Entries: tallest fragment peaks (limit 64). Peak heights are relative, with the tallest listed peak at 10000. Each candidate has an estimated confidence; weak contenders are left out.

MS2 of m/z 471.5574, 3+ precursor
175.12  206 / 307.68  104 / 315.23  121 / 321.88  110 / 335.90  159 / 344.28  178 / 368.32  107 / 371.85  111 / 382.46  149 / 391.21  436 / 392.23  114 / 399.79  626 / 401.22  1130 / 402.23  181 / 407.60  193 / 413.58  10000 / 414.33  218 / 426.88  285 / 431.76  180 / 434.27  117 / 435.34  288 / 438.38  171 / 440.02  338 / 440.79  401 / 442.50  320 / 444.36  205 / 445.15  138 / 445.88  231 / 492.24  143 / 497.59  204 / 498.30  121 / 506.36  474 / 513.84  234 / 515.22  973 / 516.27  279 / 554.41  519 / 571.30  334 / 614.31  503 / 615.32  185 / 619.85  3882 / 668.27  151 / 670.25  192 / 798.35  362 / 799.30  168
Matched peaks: y7^2 or y11^3 413.58; y11^2 or b12^2 619.85; b11-H2O^2 554.41; y3 435.34; y9^2 513.84
Candidate: SSPDNSPVHGM[+15.9949]LR
Confidence: 0.99
Alternative assignments: nothing close
Chemical formula: C57H93N19O21S; Theoretical neutral mass: 1411.6514 Da; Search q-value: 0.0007; Order not fixed by the main ion series: S1-D4, N5-G10, M11-R13

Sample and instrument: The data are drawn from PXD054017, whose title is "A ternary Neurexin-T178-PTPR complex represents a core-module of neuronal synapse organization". Species in the dataset: Mus musculus and Rattus norvegicus. The sample: material: brain membrane fraction; treatment: affinity purification with anti-TAFA1; method: Orbitrap Elite, CID top10. Digestion protease: trypsin. Fragmentation = CID. Fragment masses are of low resolution, good to about 0.5 m/z.